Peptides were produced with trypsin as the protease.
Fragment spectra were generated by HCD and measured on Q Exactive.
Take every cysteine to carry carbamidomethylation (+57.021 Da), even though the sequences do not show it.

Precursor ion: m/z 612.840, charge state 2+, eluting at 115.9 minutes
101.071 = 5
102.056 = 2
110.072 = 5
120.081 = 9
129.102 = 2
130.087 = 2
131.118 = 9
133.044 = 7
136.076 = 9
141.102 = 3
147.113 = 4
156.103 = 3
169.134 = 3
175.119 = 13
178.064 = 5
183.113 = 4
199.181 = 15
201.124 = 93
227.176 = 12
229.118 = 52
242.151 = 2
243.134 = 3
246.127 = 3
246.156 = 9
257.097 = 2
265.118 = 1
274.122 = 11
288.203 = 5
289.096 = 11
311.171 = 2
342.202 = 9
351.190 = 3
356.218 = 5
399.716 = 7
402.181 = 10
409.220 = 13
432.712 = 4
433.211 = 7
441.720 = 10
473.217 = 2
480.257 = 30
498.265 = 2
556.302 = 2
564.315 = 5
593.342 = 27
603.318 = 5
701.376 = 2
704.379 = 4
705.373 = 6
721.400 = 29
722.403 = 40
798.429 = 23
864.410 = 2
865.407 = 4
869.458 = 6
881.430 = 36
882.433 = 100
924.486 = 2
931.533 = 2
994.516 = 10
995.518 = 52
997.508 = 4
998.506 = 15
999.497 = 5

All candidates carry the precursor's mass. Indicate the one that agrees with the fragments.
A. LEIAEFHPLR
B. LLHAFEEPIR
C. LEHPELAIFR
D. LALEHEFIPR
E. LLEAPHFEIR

Answer: E
Matched b and y ions per candidate: 8 for A, 5 for B, 3 for C, 5 for D and 12 for E.

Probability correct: 99%
Interpreted peaks:
798.429 y6
998.506 y8
199.181 a2
175.119 y1
227.176 b2
120.081 imm F
399.716 y6²⁺
869.458 y7
288.203 y2
110.072 imm H
356.218 b3
564.315 y4
351.190 y5²⁺
102.056 imm E
556.302 y9²⁺
701.376 y5
Apparently also in the isolation window: DIICQIAYAR, charge 2, m/z 611.81; its peaks: b2 229.118, y2 246.156, b3 342.202, y3 409.220, y4 480.257, y5 593.342, y6 721.400, y7 881.430, y8 994.516